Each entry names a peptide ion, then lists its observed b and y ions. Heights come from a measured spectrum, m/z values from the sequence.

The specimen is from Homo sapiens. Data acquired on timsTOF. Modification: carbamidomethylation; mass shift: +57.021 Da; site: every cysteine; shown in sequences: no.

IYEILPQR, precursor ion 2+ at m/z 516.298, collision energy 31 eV
400.230	473	y3
406.197	999	b3
513.314	543	y4
519.281	300	b4
626.398	450	y5
755.441	508	y6
918.504	341	y7

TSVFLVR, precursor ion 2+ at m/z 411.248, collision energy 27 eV
274.187	318	y2
387.271	387	y3
534.340	672	y4
633.408	999	y5
720.440	350	y6

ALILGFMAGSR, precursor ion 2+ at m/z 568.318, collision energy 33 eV
319.172	367	y3
390.210	151	y4
521.250	178	y5
668.318	227	y6
725.340	999	y7
838.424	571	y8
951.508	269	y9

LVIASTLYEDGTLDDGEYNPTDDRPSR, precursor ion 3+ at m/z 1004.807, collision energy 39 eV
213.160	496	b2
326.244	715	b3
397.281	452	b4
472.233	722	y8^2+
484.313	277	b5
515.305	350	y4
585.361	525	b6
610.786	627	y10^2+
630.332	357	y5
698.445	766	b7
703.818	627	y12^2+
818.845	663	y14^2+
846.406	379	y7
861.508	591	b8
954.422	467	y17^2+
990.551	365	b9
1011.935	387	y18^2+
1076.457	627	y19^2+
1105.578	561	b10
1157.988	561	y20^2+
1214.530	343	y21^2+
1263.647	999	b12
1265.054	598	y22^2+
1308.570	452	y23^2+
1344.089	270	y24^2+
1400.631	365	y25^2+

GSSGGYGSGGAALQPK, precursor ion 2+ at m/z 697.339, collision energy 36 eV
346.136	907	b5
372.224	781	y3
556.345	574	y5
627.382	551	y6
684.404	620	y7
741.425	769	y8
767.295	459	b10
885.479	964	y10
1048.542	712	y11
1150.512	999	b14